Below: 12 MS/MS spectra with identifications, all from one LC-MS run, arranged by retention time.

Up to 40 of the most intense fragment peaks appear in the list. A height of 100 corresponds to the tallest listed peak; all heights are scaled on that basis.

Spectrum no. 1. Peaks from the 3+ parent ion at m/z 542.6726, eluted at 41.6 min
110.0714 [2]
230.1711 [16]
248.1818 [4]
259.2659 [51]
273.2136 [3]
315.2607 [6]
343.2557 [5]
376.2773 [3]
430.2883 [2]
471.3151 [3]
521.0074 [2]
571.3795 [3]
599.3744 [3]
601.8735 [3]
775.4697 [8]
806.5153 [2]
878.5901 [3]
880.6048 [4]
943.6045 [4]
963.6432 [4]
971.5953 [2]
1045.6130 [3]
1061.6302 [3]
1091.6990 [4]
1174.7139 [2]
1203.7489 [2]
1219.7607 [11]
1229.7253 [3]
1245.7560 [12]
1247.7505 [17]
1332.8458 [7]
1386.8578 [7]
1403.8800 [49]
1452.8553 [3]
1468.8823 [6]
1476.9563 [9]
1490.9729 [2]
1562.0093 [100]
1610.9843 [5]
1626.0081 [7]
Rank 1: [TMT6plex]-IQQM[Oxidation]FK[TMT6plex]K[TMT6plex] 90%
Elemental formula: C66[13C]12H131N14[15N]3O17S
Precursor error: +1.0 ppm
Protein: Uncharacterized spore protein YtfJ (ytfJ, O34806)
Protein's organism: Bacillus subtilis
Neutral mass: 1624.996 Da
Peak labels: 376.2773 (y1) | 880.6048 (y3) | 343.2557 (b1) | 471.3151 (b2) | 599.3744 (b3) | 963.6432 (y4-CH4SO) | 1091.6990 (y5-CH4SO) | 1219.7607 (y6-CH4SO) | 315.2607 (a1) | 571.3795 (a3) | 1626.0081 (prec) | 230.1711 (whole tag)

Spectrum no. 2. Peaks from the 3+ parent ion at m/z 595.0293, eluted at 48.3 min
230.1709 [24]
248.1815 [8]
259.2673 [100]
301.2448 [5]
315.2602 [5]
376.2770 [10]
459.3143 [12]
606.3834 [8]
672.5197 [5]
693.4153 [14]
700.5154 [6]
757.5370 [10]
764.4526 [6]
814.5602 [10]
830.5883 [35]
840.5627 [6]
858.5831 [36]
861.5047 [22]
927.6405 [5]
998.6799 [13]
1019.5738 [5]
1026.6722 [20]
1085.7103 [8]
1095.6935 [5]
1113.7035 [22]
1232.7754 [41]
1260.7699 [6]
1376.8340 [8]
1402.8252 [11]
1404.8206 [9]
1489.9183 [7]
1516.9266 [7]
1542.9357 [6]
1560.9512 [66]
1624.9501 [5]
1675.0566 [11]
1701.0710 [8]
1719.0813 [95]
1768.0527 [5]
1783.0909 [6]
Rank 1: [TMT6plex]-LK[TMT6plex]GTPASFM[Oxidation]K[TMT6plex] 99%
Elemental formula: C73[13C]12H142N15[15N]3O20S
Precursor error: -1.2 ppm
Protein: NADH dehydrogenase-like protein YumB (yumB, O05267)
Protein's organism: Bacillus subtilis
Neutral mass: 1782.066 Da
Peak labels: 376.2770 (y1) | 700.5154 (b2) | 757.5370 (b3) | 858.5831 (b4) | 1026.6722 (b6) | 1113.7035 (b7) | 1260.7699 (b8) | 459.3143 (y2-CH4SO) | 606.3834 (y3-CH4SO) | 693.4153 (y4-CH4SO) | 764.4526 (y5-CH4SO) | 861.5047 (y6-CH4SO) | 1019.5738 (y8-CH4SO) | 1376.8340 (y9-CH4SO) | 840.5627 (b4-H2O) | 1095.6935 (b7-H2O) | 315.2602 (a1) | 672.5197 (a2) | 830.5883 (a4) | 998.6799 (a6) | 1085.7103 (a7) | 1232.7754 (a8) | 230.1709 (whole tag)

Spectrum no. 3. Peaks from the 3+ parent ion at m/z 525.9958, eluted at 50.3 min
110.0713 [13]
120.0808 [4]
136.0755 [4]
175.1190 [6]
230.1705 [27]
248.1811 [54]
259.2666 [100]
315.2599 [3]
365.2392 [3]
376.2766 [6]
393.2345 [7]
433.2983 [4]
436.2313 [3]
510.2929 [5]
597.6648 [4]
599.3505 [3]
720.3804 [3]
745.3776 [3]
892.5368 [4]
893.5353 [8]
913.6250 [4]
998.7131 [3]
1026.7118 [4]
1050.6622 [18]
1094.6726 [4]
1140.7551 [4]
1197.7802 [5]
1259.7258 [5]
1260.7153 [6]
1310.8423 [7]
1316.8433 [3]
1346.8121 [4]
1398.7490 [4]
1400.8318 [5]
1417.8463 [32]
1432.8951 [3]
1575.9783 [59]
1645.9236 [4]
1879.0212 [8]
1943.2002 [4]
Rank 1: [TMT6plex]-AVK[TMT6plex]VGINGFGR 90%
Elemental formula: C66[13C]8H124N18[15N]2O17
Precursor error: -0.4 ppm
Protein: Glyceraldehyde-3-phosphate dehydrogenase 1 (gapA, P09124)
Protein's organism: Bacillus subtilis
Neutral mass: 1574.966 Da
Peak labels: 175.1190 (y1) | 436.2313 (y4) | 720.3804 (y7) | 913.6250 (b5) | 1026.7118 (b6) | 1140.7551 (b7) | 1197.7802 (b8) | 998.7131 (a6) | 1575.9783 (prec) | 120.0808 (imm(F)) | 230.1705 (whole tag)

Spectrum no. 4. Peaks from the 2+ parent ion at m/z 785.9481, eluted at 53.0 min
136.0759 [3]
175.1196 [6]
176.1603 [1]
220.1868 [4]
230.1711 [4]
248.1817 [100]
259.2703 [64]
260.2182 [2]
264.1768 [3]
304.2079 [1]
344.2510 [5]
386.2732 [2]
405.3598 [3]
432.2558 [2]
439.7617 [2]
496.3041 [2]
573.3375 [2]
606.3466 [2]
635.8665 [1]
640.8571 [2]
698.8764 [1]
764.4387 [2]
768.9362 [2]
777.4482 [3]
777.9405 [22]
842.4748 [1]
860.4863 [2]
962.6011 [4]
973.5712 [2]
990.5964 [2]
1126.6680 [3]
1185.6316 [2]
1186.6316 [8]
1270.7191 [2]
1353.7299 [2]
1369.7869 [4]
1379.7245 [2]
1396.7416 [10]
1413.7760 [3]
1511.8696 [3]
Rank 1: [TMT6plex]-RGFVTSLYGSVR 90%
Elemental formula: C68[13C]4H116N19[15N]O19
Precursor error: -0.9 ppm
Protein: Uncharacterized MFS-type transporter YitG (yitG, Q796Q1)
Protein's organism: Bacillus subtilis
Neutral mass: 1569.882 Da
Peak labels: 175.1196 (y1) | 1185.6316 (y11) | 386.2732 (b1) | 990.5964 (b7) | 573.3375 (b3-NH3) | 860.4863 (b6-NH3) | 973.5712 (b7-NH3) | 640.8571 (b10-NH3 2+) | 1379.7245 (b11-NH3) | 962.6011 (a7) | 777.4482 (prec-NH3 2+) | 136.0759 (imm(Y)) | 230.1711 (whole tag)

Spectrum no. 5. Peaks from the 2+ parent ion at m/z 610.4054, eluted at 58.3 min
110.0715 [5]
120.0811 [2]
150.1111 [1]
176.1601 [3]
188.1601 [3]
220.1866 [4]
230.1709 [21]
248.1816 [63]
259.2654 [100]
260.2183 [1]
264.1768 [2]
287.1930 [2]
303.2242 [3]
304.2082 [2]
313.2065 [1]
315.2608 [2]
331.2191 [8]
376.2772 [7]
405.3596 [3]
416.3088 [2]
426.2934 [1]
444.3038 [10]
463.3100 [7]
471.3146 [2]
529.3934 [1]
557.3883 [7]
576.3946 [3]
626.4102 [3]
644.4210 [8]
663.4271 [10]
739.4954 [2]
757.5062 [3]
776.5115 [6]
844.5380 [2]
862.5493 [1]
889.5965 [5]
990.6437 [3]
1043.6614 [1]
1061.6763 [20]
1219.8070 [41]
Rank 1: [TMT6plex]-TLISISK[TMT6plex] 99%
Elemental formula: C50[13C]8H104N10[15N]2O15
Precursor error: +0.8 ppm
Protein: Uncharacterized protein YwnC (ywnC, P71038)
Protein's organism: Bacillus subtilis
Neutral mass: 1218.796 Da
Peak labels: 376.2772 (y1) | 463.3100 (y2) | 576.3946 (y3) | 663.4271 (y4) | 776.5115 (y5) | 889.5965 (y6) | 331.2191 (b1) | 444.3038 (b2) | 557.3883 (b3) | 644.4210 (b4) | 757.5062 (b5) | 844.5380 (b6) | 426.2934 (b2-H2O) | 626.4102 (b4-H2O) | 739.4954 (b5-H2O) | 303.2242 (a1) | 416.3088 (a2) | 529.3934 (a3) | 1219.8070 (prec) | 230.1709 (whole tag)

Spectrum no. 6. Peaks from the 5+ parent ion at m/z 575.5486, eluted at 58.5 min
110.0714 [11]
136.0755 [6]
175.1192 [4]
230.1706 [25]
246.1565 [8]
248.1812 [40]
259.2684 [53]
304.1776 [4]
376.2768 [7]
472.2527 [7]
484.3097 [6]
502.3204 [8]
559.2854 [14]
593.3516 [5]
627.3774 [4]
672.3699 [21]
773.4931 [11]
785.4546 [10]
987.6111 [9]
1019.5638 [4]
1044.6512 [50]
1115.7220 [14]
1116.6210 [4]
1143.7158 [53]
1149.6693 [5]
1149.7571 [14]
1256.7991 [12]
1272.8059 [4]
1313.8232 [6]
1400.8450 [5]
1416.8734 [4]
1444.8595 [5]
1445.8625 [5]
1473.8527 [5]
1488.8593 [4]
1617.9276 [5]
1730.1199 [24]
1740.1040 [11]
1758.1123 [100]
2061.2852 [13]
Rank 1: [TMT6plex]-K[TMT6plex]GEITGVIGSK[TMT6plex]PPHILSPEAR 99%
Elemental formula: C121[13C]12H224N31[15N]3O35
Precursor error: -1.4 ppm
Protein: Putative aminopeptidase YsdC (ysdC, P94521)
Protein's organism: Bacillus subtilis
Neutral mass: 2872.707 Da
Peak labels: 175.1192 (y1) | 246.1565 (y2) | 472.2527 (y4) | 559.2854 (y5) | 672.3699 (y6) | 785.4546 (y7) | 1019.5638 (y9) | 1116.6210 (y10) | 1617.9276 (y13) | 773.4931 (b3) | 1044.6512 (b6) | 1143.7158 (b7) | 1256.7991 (b8) | 1313.8232 (b9) | 1400.8450 (b10) | 1758.1123 (b11) | 1740.1040 (b11-H2O) | 1115.7220 (a7) | 1730.1199 (a11) | 484.3097 (internal GSK[TMT6plex]-H2O) | 502.3204 (internal GSK[TMT6plex]) | 110.0714 (imm(H)) | 230.1706 (whole tag)

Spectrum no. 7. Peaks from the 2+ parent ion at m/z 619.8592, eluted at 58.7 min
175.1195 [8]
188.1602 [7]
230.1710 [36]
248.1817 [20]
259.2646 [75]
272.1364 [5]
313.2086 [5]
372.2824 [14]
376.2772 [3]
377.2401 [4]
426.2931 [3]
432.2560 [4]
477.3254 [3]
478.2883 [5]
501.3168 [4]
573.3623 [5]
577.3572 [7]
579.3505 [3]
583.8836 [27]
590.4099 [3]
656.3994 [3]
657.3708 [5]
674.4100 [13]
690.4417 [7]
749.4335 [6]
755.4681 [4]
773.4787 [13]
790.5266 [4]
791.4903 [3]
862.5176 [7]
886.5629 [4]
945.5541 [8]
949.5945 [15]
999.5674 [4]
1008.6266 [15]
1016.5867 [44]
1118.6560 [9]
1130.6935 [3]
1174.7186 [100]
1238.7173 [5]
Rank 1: [TMT6plex]-M[Oxidation]IFTVINR 90%
Elemental formula: C53[13C]4H96N13[15N]O14S
Precursor error: -1.4 ppm
Protein: Probable spore germination protein GerPD (gerPD, O06718)
Protein's organism: Bacillus subtilis
Neutral mass: 1237.704 Da
Peak labels: 175.1195 (y1) | 501.3168 (y4) | 749.4335 (y6) | 862.5176 (y7) | 272.1364 (y2-NH3) | 426.2931 (b2-CH4SO) | 573.3623 (b3-CH4SO) | 674.4100 (b4-CH4SO) | 773.4787 (b5-CH4SO) | 886.5629 (b6-CH4SO) | 1238.7173 (prec) | 230.1710 (whole tag)

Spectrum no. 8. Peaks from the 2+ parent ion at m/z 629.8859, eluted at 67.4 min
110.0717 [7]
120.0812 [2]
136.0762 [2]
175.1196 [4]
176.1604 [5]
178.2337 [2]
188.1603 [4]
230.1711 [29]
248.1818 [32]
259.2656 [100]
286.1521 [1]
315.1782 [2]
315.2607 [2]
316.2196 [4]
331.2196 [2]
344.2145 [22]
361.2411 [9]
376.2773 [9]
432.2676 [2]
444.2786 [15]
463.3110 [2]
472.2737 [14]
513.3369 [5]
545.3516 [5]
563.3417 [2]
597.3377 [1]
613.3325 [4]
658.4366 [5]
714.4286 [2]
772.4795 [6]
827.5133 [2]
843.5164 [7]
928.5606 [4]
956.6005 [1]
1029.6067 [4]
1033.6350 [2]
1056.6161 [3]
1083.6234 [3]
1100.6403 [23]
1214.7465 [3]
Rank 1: [TMT6plex]-TTLLNALAGR 90%
Elemental formula: C52[13C]4H100N15[15N]O16
Precursor error: -2.8 ppm
Protein: Uncharacterized ABC transporter ATP-binding protein YfmR (yfmR, O06476)
Protein's organism: Bacillus subtilis
Neutral mass: 1257.757 Da
Peak labels: 175.1196 (y1) | 714.4286 (y7) | 827.5133 (y8) | 928.5606 (y9) | 331.2196 (b1) | 432.2676 (b2) | 545.3516 (b3) | 658.4366 (b4) | 772.4795 (b5) | 843.5164 (b6) | 956.6005 (b7) | 286.1521 (y3-NH3) | 230.1711 (whole tag)

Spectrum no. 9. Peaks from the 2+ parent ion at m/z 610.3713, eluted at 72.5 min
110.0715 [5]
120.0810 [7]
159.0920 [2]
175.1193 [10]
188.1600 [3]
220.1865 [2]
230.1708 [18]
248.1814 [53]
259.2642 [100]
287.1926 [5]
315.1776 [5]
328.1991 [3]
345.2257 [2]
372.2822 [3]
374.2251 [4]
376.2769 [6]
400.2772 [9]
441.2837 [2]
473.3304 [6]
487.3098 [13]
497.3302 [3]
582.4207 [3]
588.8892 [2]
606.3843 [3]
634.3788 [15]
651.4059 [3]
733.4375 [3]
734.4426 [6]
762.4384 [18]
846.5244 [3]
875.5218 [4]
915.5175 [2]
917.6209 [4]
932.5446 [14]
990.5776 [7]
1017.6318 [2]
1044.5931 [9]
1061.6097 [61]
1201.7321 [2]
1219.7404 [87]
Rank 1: [TMT6plex]-GSLFQLGLR 99%
Elemental formula: C53[13C]4H95N14[15N]O14
Precursor error: -0.6 ppm
Protein: Uncharacterized protein YppC (yppC, P39791)
Protein's organism: Bacillus subtilis
Neutral mass: 1218.728 Da
Peak labels: 175.1193 (y1) | 345.2257 (y3) | 733.4375 (y6) | 846.5244 (y7) | 287.1926 (b1) | 374.2251 (b2) | 487.3098 (b3) | 634.3788 (b4) | 762.4384 (b5) | 875.5218 (b6) | 932.5446 (b7) | 328.1991 (y3-NH3) | 441.2837 (y4-NH3) | 915.5175 (b7-NH3) | 606.3843 (a4) | 734.4426 (a5) | 1219.7404 (prec) | 120.0810 (imm(F)) | 230.1708 (whole tag)

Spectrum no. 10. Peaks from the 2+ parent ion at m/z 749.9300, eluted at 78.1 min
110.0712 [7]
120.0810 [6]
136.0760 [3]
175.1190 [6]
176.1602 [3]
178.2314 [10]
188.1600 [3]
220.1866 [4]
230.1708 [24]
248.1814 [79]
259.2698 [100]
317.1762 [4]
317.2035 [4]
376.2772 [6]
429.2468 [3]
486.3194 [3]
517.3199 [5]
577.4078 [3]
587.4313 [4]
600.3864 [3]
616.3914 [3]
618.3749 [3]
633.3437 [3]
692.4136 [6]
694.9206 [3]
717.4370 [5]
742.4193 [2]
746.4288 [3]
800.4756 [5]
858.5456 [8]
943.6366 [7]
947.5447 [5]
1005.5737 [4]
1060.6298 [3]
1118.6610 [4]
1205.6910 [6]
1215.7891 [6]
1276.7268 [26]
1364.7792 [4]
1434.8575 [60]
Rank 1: [TMT6plex]-SLSVTM[Oxidation]FLVTR 90%
Elemental formula: C64[13C]4H116N15[15N]O19S
Precursor error: +1.8 ppm
Protein: Phosphatidylglycerol lysyltransferase (mprF, C0H3X7)
Protein's organism: Bacillus subtilis
Neutral mass: 1497.845 Da
Peak labels: 175.1190 (y1) | 317.2035 (b1) | 517.3199 (b3) | 616.3914 (b4) | 717.4370 (b5) | 1005.5737 (y9-CH4SO) | 1118.6610 (y10-CH4SO) | 800.4756 (b6-CH4SO) | 947.5447 (b7-CH4SO) | 1060.6298 (b8-CH4SO) | 1205.6910 (b9-H2O) | 120.0810 (imm(F)) | 230.1708 (whole tag)

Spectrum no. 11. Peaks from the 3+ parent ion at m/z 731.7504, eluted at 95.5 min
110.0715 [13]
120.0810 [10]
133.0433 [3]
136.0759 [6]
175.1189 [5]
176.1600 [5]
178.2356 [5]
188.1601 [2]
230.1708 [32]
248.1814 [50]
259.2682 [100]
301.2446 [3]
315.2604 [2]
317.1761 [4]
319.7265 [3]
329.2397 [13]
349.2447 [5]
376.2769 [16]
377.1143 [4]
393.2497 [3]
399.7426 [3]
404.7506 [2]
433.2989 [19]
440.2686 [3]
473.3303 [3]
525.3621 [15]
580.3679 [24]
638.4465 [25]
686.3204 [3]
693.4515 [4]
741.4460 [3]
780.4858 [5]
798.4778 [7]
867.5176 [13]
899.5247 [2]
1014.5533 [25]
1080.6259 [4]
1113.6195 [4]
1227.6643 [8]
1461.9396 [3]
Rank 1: [TMT6plex]-VPVIC[Carbamidomethyl]TDVGGVSSLFGK[TMT6plex] 99%
Elemental formula: C93[13C]8H167N21[15N]2O28S
Precursor error: +0.6 ppm
Protein: Putative teichuronic acid biosynthesis glycosyltransferase TuaC (tuaC, O32272)
Protein's organism: Bacillus subtilis
Neutral mass: 2192.229 Da
Peak labels: 376.2769 (y1) | 433.2989 (y2) | 580.3679 (y3) | 693.4515 (y4) | 780.4858 (y5) | 867.5176 (y6) | 1080.6259 (y9) | 329.2397 (b1) | 525.3621 (b3) | 638.4465 (b4) | 798.4778 (b5) | 899.5247 (b6) | 1014.5533 (b7) | 1113.6195 (b8) | 1227.6643 (b10) | 301.2446 (a1) | 377.1143 (internal C[Carbamidomethyl]TD) | 686.3204 (internal PVIC[Carbamidomethyl]TD) | 120.0810 (imm(F)) | 133.0433 (imm(C(cam))) | 230.1708 (whole tag)

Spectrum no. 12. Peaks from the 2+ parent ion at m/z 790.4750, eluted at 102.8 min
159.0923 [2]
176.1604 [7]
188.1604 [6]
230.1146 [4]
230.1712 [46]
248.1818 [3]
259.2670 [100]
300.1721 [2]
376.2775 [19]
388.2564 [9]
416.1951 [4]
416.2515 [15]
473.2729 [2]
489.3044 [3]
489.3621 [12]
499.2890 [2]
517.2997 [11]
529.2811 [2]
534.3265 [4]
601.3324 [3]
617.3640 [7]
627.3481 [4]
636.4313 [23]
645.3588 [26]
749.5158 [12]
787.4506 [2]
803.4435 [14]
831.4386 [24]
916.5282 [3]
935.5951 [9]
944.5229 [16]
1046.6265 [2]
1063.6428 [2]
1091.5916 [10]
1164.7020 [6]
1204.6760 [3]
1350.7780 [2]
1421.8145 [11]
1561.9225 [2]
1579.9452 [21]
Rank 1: [TMT6plex]-WTQWIFLK[TMT6plex] 99%
Elemental formula: C74[13C]8H120N14[15N]2O15
Precursor error: +1.7 ppm
Protein: Leucine--tRNA ligase (leuS, P36430)
Protein's organism: Bacillus subtilis
Neutral mass: 1578.935 Da
Peak labels: 376.2775 (y1) | 489.3621 (y2) | 636.4313 (y3) | 749.5158 (y4) | 935.5951 (y5) | 1164.7020 (y7) | 416.2515 (b1) | 517.2997 (b2) | 645.3588 (b3) | 831.4386 (b4) | 944.5229 (b5) | 1091.5916 (b6) | 1204.6760 (b7) | 1046.6265 (y6-NH3) | 499.2890 (b2-H2O) | 627.3481 (b3-H2O) | 388.2564 (a1) | 489.3044 (a2) | 617.3640 (a3) | 803.4435 (a4) | 916.5282 (a5) | 1579.9452 (prec) | 230.1146 (internal TQ) | 300.1721 (internal WI) | 416.1951 (internal TQW) | 529.2811 (internal TQWI) | 159.0923 (imm(W)) | 230.1712 (whole tag)

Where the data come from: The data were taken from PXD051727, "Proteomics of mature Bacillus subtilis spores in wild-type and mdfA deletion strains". The sample comes from Bacillus subtilis PY79. Recorded for this sample: strain: PY79; material: mature spores; extract: high pH reversed-phase peptide fraction; fraction: 8. The enzyme used for digestion was trypsin. Data were collected on Orbitrap Fusion.